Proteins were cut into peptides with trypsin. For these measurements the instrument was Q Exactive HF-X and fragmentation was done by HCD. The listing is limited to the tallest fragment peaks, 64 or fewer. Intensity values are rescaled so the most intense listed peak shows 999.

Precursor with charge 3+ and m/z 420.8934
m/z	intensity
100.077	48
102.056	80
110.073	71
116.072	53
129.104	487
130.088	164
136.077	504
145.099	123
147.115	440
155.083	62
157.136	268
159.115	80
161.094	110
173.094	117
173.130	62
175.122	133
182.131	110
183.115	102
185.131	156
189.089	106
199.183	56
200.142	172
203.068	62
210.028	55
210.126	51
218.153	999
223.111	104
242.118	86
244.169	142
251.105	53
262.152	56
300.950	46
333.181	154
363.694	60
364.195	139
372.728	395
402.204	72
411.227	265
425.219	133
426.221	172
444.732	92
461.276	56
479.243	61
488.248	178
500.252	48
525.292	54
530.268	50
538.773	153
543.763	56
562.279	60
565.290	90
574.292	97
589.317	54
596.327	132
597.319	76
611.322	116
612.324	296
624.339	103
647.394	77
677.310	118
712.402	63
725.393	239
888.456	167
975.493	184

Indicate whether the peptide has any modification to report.
No, none to report.

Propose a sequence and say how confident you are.
* IATSYTYKGEK (99%)

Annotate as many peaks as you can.
102.056: immonium E | 129.104: y1-H2O | 130.088: y1-NH3 | 136.077: immonium Y | 147.115: y1 | 157.136: a2 | 185.131: b2 | 333.181: y3 | 444.732: y7 2+ | 461.276: y4 | 479.243: y8-H2O 2+ | 488.248: y8 2+ | 538.773: y9 2+ | 565.290: y10-H2O 2+ | 574.292: y10 2+ | 624.339: y5 | 725.393: y6 | 888.456: y7 | 975.493: y8

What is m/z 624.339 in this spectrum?
The ion at m/z 624.339 is y5, corresponding to the last 5 residues (YKGEK), charge 1+.